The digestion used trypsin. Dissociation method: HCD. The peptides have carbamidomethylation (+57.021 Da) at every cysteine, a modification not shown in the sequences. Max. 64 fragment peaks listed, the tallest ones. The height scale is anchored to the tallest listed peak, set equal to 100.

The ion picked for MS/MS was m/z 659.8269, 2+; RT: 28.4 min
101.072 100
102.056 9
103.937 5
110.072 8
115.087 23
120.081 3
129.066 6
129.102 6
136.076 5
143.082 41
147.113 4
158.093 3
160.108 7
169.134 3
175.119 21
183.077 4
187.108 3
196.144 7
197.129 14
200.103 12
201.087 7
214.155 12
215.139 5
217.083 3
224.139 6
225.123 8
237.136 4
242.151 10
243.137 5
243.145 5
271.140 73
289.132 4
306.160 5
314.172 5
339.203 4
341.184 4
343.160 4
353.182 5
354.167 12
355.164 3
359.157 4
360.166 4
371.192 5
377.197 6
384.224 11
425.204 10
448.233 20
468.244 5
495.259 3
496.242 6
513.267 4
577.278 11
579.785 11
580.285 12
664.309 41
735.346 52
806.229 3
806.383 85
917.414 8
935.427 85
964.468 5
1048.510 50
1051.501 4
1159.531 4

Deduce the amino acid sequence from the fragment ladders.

In neutral form, the 2+ precursor at m/z 659.8269 has a mass of 1317.639 Da.

The y ladder begins at 19.018 (water plus a proton) and is read from the C-terminus:
y1 175.119: +156.101 = R
y2 306.160: +131.041 = M
y3 377.197: +71.037 = A
y4 448.233: +71.036 = A
y5 577.278: +129.045 = E
y6 664.309: +87.031 = S
y7 735.346: +71.037 = A
y8 806.383: +71.037 = A
y9 935.427: +129.044 = E
y10 1048.510: +113.083 = L/I
Gap between the last y ion and the whole peptide (MH+): 270.14 = a gap that fits N + R (order open)

Start at 1.007 (a proton) and follow the b series from the N-terminus:
b2 143.082: +142.075 = a gap consistent with A + A
b3 271.140: +128.058 = Q
b4 384.224: +113.084 = L/I
b5 513.267: +129.043 = E

Sequence with mass gaps: [gap 142.075]QLEAASEAAMR. L is written for L/I.

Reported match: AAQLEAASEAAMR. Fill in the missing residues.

142.075 = AA (calculated 142.074)
The whole peptide comes to 1317.635 Da, against 1317.639 measured.

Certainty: very strong
Marked peaks: 175.119 [y1 +R] | 306.160 [y2 +M] | 377.197 [y3 +A] | 448.233 [y4 +A] | 577.278 [y5 +E] | 664.309 [y6 +S] | 735.346 [y7 +A] | 806.383 [y8 +A] | 935.427 [y9 +E] | 1048.510 [y10 +L] | 143.082 [b2 +AA] | 271.140 [b3 +Q] | 384.224 [b4 +L] | 513.267 [b5 +E] | 158.093 [y1-NH3] | 289.132 [y2-NH3] | 360.166 [y3-NH3] | 917.414 [y9-H2O] | 579.785 [y11-H2O++] | 495.259 [b5-H2O] | 496.242 [b5-NH3] | 115.087 [a2] | 243.145 [a3] | 183.077 [internal EA-H2O] | 200.103 [internal AQ] | 201.087 [internal EA] | 214.155 [internal QL-CO] | 217.083 [internal SE] | 242.151 [internal QL] | 314.172 [internal LEA] | 353.182 [internal QLE-H2O] | 359.157 [internal EAAS] | 371.192 [internal QLE] | 101.072 [immonium Q] | 102.056 [immonium E] | 580.285 [y11-H2O++ iso1]